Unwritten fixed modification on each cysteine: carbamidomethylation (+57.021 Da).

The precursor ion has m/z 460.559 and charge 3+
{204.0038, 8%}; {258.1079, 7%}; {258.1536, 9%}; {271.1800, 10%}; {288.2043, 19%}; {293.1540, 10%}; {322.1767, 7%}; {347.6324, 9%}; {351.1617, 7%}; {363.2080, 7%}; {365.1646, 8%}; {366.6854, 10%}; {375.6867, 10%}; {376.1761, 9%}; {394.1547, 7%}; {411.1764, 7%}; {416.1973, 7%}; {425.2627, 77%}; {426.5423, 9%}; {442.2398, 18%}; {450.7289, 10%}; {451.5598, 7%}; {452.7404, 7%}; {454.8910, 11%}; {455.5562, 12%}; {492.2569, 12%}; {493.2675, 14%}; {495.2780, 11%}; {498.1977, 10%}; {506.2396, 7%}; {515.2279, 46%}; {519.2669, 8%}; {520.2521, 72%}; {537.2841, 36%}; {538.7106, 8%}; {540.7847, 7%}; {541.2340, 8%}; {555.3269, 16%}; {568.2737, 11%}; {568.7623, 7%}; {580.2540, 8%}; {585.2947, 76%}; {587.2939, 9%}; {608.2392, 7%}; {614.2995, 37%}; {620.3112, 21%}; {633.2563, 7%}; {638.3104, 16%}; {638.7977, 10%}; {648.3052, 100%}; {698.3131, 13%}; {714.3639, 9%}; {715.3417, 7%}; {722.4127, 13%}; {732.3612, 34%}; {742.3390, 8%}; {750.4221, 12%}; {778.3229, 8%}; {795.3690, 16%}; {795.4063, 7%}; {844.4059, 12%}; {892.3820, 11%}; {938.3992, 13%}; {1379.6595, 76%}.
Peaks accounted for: 258.1079 int EQ | 271.1800 y2-NH3 | 288.2043 y2 | 293.1540 y4^2 | 363.2080 a3 | 366.6854 y5^2 | 425.2627 y3 | 454.8910 p-NH3^3 | 492.2569 a4 | 520.2521 b4 | 568.2737 y4-NH3 | 568.7623 y8^2 | 585.2947 y4 | 638.3104 y9-NH3^2 | 648.3052 b5 | 715.3417 y5-NH3 | 732.3612 y5 | 795.3690 b6 | 1379.6595 p
Proposed sequence: SRFEQFCHLR
Confidence in the match: 99%
Theoretical neutral mass: 1378.6564 Da
Explained intensity: 52%
Bond coverage: 6 of 9
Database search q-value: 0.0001
From protein: Insulin receptor substrate 4 (IRS4, O14654)
Residues: 375-384
Order not fixed by the main ion series: S1-R2, F3-E4, L9-R10

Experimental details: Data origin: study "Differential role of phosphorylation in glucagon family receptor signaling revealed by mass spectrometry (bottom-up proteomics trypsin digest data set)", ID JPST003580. Sample from Homo sapiens. Sample details: strain: FreeStyle 293-F; material: cells; treatment: vehicle (DMSO); time: 10 min. Enzymatic digestion was performed using trypsin.